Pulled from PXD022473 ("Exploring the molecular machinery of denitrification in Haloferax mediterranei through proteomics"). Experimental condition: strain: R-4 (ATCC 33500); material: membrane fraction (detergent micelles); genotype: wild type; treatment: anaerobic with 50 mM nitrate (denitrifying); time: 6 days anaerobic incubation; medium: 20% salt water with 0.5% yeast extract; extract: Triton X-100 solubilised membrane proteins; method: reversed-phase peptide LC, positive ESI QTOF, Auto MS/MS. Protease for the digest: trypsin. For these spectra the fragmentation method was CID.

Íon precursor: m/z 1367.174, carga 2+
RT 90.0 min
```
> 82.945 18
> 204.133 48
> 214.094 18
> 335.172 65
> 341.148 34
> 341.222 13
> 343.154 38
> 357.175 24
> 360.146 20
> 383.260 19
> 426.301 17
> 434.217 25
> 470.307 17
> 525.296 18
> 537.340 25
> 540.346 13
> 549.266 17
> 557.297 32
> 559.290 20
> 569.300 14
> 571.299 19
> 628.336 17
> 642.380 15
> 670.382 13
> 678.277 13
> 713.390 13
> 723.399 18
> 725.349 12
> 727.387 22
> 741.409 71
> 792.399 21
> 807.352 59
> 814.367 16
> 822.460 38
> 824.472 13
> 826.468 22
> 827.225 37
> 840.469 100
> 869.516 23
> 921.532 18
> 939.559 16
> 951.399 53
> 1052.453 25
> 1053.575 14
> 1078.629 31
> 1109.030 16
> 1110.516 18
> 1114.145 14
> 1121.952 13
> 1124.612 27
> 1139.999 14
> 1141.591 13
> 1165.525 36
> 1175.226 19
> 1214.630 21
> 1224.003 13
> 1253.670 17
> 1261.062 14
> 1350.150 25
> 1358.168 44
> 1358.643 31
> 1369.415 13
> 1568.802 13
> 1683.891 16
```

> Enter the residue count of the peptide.
Residues: 27.

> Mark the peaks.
[(204.133, "y2"), (335.172, "y3"), (341.222, "b4"), (549.266, "y5"), (571.299, "b6"), (642.380, "a7"), (670.382, "b7"), (723.399, "b8-H2O"), (741.409, "b8"), (807.352, "y7"), (822.460, "b9-H2O"), (840.469, "b9"), (921.532, "b10-H2O"), (939.559, "b10"), (951.399, "y9"), (1052.453, "y10"), (1053.575, "b11"), (1124.612, "b12"), (1165.525, "y11"), (1253.670, "b13"), (1358.168, "precursor-H2O²⁺"), (1358.643, "precursor-NH3²⁺"), (1568.802, "b16")]

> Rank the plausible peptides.
- VLAGETVAVVNAEDTVITGSEEDVMGK	0.99